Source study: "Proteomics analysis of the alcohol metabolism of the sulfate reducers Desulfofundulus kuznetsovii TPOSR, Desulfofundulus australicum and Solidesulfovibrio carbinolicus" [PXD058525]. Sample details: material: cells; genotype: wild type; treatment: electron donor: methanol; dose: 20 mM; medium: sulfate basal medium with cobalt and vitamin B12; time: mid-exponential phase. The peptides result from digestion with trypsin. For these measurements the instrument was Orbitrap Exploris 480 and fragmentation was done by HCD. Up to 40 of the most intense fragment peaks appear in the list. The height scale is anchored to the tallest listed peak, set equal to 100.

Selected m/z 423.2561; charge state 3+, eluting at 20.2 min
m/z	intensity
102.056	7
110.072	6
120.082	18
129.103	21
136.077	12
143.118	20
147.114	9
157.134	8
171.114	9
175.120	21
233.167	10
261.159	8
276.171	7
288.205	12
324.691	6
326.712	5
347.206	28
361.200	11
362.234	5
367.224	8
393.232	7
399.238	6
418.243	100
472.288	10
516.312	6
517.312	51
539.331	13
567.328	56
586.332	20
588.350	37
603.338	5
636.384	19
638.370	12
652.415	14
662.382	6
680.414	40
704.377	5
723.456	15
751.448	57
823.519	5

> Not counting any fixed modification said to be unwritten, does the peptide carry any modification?
No.

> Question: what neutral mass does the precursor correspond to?
The m/z less the proton mass (1.00728), all multiplied by 3, is 1266.746 Da.

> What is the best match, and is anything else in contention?
LREPALAVAATR
Reliability: almost certain

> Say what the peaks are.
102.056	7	E immonium
110.072	6	?
120.082	18	?
129.103	21	?
136.077	12	?
143.118	20	internal-AV-CO
147.114	9	?
157.134	8	?
171.114	9	internal-AV
175.120	21	y1
233.167	10	?
261.159	8	?
276.171	7	y2
288.205	12	?
324.691	6	?
326.712	5	?
347.206	28	y3
361.200	11	?
362.234	5	?
367.224	8	b7-H2O^2
393.232	7	?
399.238	6	b3
418.243	100	y4
472.288	10	?
516.312	6	?
517.312	51	y5
539.331	13	a5
567.328	56	b5
586.332	20	?
588.350	37	y6
603.338	5	?
636.384	19	?
638.370	12	?
652.415	14	a6
662.382	6	?
680.414	40	b6
704.377	5	?
723.456	15	a7
751.448	57	b7
823.519	5	?